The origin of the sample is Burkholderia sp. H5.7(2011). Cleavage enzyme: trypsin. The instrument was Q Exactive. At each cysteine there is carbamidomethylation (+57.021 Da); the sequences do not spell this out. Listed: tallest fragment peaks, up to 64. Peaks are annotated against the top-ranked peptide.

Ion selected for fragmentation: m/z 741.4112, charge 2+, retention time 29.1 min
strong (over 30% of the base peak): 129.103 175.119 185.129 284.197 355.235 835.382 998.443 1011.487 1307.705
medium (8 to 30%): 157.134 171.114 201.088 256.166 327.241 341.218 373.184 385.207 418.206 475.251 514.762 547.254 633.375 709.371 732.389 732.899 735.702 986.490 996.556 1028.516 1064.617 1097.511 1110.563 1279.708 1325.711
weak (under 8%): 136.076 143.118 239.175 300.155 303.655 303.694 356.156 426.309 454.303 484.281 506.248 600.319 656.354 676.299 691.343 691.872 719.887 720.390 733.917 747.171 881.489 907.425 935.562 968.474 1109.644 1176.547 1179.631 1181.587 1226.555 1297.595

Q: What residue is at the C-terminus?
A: That is arginine (R).

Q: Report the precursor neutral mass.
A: (m/z − 1.00728) × 2 = 1480.808 Da.

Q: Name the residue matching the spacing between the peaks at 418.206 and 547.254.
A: Subtraction gives 129.048, which matches the residue mass of glutamate (E) (129.043).

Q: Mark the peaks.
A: {"a2": 143.118, "int(AL-CO)": 157.134, "b2": 171.114, "y1": 175.119, "int(AL)": 185.129, "int(ALA)": 256.166, "b3": 284.197, "a4": 327.241, "b4": 355.235, "y3": 418.206, "a5": 426.309, "b5": 454.303, "y8-NH3(2+)": 506.248, "y8(2+)": 514.762, "y4": 547.254, "y11(2+)": 656.354, "y5": 676.299, "y12(2+)": 691.872, "p-NH3(2+)": 732.899, "b9": 935.562, "y8-NH3": 1011.487, "y8": 1028.516, "b10": 1064.617, "y9-NH3": 1110.563, "y10-NH3": 1181.587, "a12": 1279.708, "b12": 1307.705}

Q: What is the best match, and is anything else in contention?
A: VALAVPVREENER - confident, 99%
Probably co-isolated: SERLPANLVQAQR (2+), giving b3 373.184, b8 881.489, y9 996.556, y10 1109.644